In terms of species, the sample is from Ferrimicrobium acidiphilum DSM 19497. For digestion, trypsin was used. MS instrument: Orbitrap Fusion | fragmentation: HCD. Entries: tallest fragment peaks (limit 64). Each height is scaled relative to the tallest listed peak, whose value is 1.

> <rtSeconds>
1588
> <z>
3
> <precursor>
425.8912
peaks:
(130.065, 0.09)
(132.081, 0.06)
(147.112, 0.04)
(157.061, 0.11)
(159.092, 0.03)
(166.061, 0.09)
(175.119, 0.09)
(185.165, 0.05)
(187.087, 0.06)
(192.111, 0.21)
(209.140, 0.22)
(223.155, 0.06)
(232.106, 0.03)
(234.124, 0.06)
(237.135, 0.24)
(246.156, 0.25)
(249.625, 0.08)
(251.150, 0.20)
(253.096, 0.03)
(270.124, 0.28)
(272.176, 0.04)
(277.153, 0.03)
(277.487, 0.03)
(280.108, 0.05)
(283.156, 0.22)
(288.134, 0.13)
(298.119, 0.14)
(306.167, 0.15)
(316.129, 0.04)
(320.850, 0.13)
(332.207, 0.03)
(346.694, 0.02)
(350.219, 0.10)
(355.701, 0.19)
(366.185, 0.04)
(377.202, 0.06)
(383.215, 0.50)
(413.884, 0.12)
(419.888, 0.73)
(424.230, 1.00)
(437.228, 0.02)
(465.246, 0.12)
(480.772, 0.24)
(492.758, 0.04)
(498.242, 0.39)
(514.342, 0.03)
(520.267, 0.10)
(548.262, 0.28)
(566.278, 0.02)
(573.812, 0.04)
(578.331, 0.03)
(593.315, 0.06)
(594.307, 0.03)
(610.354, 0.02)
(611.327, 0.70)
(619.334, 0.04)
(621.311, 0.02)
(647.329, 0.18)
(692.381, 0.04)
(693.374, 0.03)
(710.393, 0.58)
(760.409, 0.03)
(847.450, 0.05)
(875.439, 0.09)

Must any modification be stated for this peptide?
No modifications to list.

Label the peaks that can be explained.
175.119 y1; 246.156 y2; 383.215 y3; 192.111 y3^2+; 498.242 y4; 249.625 y4^2+; 611.327 y5; 306.167 y5^2+; 710.393 y6; 355.701 y6^2+; 847.450 y7; 424.230 y7^2+; 283.156 y7^3+; 480.772 y8^2+; 320.850 y8^3+; 573.812 y9^2+; 316.129 b2; 366.185 y3-NH3; 593.315 y5-H2O; 692.381 y6-H2O; 693.374 y6-NH3; 346.694 y6-H2O^2+; 298.119 b2-H2O; 548.262 b4-H2O; 647.329 b5-H2O; 760.409 b6-H2O; 875.439 b7-H2O; 288.134 a2; 419.888 p-H2O^3+; 209.140 HV-CO internal; 223.155 IH-CO internal; 237.135 HV internal; 251.150 IH internal; 253.096 DH internal; 350.219 IHV internal; 437.228 WIH internal; 465.246 HVLD internal; 159.092 Imm-W

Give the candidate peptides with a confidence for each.
EWIHVLDHAR, near certain, 99%